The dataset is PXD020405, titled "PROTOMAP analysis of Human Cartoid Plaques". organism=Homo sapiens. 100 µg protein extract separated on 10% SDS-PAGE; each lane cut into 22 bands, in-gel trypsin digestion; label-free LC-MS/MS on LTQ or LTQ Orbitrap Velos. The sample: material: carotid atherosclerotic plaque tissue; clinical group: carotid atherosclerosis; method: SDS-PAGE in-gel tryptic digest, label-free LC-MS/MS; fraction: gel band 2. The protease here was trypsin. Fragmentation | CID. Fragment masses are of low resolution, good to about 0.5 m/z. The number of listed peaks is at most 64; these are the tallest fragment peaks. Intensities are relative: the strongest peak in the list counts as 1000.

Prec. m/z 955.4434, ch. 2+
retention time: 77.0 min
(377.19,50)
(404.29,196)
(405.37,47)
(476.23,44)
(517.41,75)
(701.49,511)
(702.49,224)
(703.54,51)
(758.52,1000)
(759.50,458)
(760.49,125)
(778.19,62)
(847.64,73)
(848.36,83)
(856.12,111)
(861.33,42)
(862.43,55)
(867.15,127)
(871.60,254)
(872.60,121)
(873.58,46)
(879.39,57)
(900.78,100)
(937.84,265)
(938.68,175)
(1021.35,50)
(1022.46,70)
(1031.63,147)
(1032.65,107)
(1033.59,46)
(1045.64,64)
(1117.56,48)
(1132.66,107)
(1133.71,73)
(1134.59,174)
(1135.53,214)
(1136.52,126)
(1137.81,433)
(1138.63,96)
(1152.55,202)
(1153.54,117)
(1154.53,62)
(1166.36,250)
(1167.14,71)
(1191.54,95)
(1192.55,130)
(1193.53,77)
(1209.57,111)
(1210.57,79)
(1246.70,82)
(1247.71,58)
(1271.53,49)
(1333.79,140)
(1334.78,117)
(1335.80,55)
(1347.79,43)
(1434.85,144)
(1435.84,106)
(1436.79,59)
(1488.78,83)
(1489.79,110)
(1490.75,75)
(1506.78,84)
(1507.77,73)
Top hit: SC[Propionamide]DVTSNTC[Carbamidomethyl]LGPSIQTR, medium, 70%; else other, very low, 30%
Interpreted peaks: b3+ at 377.19, y3+ at 404.29, y3+ M+1 at 405.37, b4+ at 476.23, y4+ at 517.41, y6+ at 701.49, y6+ M+1 at 702.49, y7+ at 758.52, y7+ M+1 at 759.50, b8-H2O+ at 861.33, b8-NH3+ at 862.43, y8+ at 871.60, y8+ M+1 at 872.60, b8+ at 879.39, b9-H2O+ at 1021.35, b9-NH3+ at 1022.46, y9+ at 1031.63, y9+ M+1 at 1032.65, y10+ at 1132.66, y10+ M+1 at 1133.71, b10-H2O+ at 1134.59, b10-NH3+ at 1135.53, b10-NH3+ M+1 at 1136.52, b10+ at 1152.55, b10+ M+1 at 1153.54, b11-H2O+ at 1191.54, b11-NH3+ at 1192.55, b11-NH3+ M+1 at 1193.53, b11+ at 1209.57, b11+ M+1 at 1210.57, y11+ at 1246.70, y11+ M+1 at 1247.71, y12+ at 1333.79, y12+ M+1 at 1334.78, y13+ at 1434.85, y13+ M+1 at 1435.84, b14-H2O+ at 1488.78, b14-NH3+ at 1489.79, b14-NH3+ M+1 at 1490.75, b14+ at 1506.78, b14+ M+1 at 1507.77